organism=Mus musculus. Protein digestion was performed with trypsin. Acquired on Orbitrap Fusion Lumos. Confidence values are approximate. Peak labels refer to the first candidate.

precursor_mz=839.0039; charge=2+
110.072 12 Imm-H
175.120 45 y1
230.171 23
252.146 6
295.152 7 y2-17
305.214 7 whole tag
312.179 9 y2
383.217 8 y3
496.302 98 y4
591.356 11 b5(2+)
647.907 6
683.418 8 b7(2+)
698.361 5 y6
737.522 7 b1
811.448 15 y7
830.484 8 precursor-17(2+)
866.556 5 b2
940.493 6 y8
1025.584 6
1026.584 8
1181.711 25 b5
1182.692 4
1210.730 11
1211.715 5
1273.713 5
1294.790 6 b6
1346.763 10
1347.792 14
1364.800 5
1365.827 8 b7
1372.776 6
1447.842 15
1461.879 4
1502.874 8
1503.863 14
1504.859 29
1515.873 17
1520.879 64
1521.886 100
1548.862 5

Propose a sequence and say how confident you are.
[TMTpro]-K[TMTpro]ELSDIAHR (confident, 99%)

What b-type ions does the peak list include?
b1, b2, b5, b6 and b7.

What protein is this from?
Fructose-bisphosphate aldolase A (Aldoa, P05064), residues 14 to 22 (other genes whose proteins hold it: 1).

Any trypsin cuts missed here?
The number of missed sites is 1: after K1.

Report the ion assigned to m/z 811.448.
The peak at m/z 811.448 comes from y7, that is, the last 7 residues (LSDIAHR), charge 1+.